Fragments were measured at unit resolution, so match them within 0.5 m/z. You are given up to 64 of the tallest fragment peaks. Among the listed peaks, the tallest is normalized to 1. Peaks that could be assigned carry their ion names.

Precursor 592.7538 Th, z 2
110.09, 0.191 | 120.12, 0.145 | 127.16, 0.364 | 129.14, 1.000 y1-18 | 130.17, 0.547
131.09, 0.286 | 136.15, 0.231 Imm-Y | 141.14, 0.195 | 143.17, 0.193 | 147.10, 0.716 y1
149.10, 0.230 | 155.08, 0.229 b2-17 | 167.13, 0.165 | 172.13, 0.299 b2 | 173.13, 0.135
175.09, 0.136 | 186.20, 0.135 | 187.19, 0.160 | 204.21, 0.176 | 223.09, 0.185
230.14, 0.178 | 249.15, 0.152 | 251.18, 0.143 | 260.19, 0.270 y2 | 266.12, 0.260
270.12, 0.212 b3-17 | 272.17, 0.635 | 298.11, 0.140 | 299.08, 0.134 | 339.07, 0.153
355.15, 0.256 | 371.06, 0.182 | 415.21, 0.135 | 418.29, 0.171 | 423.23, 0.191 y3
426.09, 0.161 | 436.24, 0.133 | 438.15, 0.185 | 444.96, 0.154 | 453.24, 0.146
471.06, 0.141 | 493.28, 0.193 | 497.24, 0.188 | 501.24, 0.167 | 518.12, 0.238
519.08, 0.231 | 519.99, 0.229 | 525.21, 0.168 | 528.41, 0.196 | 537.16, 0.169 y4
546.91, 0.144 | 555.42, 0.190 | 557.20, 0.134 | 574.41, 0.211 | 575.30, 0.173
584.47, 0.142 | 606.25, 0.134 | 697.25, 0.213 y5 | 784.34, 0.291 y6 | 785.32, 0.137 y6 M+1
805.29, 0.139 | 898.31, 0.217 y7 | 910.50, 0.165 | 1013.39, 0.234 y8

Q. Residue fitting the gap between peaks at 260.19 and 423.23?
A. The peaks are 163.04 apart, matching tyrosine (Y) with residue mass 163.06.

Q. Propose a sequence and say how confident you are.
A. {"GNDNSC[Carbamidomethyl]NYIK": 0.99}

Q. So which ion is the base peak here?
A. m/z 129.14, ion y1-18, the last residue (K), charge 1+ after loss of water.

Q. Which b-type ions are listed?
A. b2.

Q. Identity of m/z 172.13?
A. The peak at m/z 172.13 is b2: the first 2 residues (GN), charge 1+.